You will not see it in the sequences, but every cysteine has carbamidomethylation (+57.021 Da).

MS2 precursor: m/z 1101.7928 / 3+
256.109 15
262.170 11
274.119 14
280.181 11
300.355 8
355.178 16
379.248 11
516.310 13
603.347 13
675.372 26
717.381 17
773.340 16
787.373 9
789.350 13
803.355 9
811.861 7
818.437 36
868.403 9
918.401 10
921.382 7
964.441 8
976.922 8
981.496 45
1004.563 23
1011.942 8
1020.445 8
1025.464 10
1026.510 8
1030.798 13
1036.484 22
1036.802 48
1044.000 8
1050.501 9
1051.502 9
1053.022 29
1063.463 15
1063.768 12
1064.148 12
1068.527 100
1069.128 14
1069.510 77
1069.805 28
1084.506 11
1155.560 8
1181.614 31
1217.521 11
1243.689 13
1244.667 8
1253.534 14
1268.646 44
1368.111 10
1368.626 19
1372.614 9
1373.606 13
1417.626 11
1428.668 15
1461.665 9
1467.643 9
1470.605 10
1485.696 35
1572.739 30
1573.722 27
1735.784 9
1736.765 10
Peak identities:
256.109,b2-H2O
262.170,y2-H2O
274.119,b2
280.181,y2
355.178,b3-H2O
379.248,y3
516.310,y4
603.347,y5
675.372,b6-H3PO4
717.381,y6
773.340,b6
818.437,y7
868.403,y15 2+
976.922,y17 2+
981.496,y8
1050.501,y9-H2O
1051.502,y9-NH3
1068.527,y9
1069.128,precursor-H3PO4 3+
1181.614,y10
1253.534,b11-H3PO4
1268.646,y11
1428.668,y12
1470.605,b13-H3PO4
1485.696,y13
1572.739,y14
1735.784,y15
Best hit: WSVAS[Phospho]R[Label:13C(6)]PGS[Phospho]QEGCYSGCSLSYTNSHVEK[Label:2H(4)], probability 0.75; WS[Phospho]VASR[Label:13C(6)]PGS[Phospho]QEGCYSGCSLSYTNSHVEK[Label:2H(4)], probability 0.25
The fragments leave the site open.
Organism: Homo sapiens; Observed mass: 3302.357 Da

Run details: Material from Homo sapiens was analysed. Sample details: strain: Jurkat (CD22BBz CAR clone) co-incubated with NALM6; material: cells; time: 15 min co-incubation; extract: phosphopeptides (TiO2 and Fe-NTA enrichment); fraction: high pH fraction 11. The proteins had been digested by trypsin. Note that the data were acquired on Q Exactive HF-X with HCD fragmentation.